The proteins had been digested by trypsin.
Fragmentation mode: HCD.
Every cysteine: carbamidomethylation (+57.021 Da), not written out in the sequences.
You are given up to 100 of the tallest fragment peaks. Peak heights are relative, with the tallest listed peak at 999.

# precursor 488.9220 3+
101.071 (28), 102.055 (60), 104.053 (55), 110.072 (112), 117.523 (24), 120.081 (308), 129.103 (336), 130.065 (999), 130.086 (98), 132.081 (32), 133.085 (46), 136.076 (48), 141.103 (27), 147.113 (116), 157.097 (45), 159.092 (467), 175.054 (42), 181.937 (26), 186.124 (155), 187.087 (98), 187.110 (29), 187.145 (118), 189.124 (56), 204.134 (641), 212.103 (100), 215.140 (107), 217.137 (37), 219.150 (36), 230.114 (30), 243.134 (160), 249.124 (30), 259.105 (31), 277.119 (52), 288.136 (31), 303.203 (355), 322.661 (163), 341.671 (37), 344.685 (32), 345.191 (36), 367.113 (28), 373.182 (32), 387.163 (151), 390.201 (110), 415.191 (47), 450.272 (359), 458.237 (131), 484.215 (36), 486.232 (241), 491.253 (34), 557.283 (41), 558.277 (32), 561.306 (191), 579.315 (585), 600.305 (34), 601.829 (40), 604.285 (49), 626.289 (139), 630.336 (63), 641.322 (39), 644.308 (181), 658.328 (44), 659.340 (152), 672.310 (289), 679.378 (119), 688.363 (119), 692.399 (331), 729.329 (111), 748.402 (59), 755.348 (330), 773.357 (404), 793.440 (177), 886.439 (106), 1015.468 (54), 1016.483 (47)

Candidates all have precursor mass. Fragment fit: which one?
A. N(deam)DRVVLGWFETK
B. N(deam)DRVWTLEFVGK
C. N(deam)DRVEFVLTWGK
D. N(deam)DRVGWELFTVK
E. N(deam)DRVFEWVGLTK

N(deam)DRVWTLEFVGK, option B. b and y ions matched to peaks: 3 for A, 12 for B, 5 for C, 4 for D and 3 for E.

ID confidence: 0.99
Peak identities: 102.055 is immonium E, 120.081 is immonium F, 129.103 is y1-18, 130.086 is y1-17, 147.113 is y1, 157.097 is int. VG, 159.092 is immonium W, 186.124 is y2-18, 187.110 is y2-17, 187.145 is int. TL-28, 204.134 is y2, 215.140 is int. TL, 243.134 is int. LE, 249.124 is int. EF-28, 277.119 is int. EF, 288.136 is int. WT, 303.203 is y3, 387.163 is b3, 390.201 is int. LEF, 450.272 is y4, 458.237 is a4, 486.232 is b4, 491.253 is int. TLEF, 557.283 is int. DRVW, 561.306 is y5-18, 579.315 is y5, 672.310 is b5, 692.399 is y6, 755.348 is b6-18, 773.357 is b6, 793.440 is y7, 886.439 is b7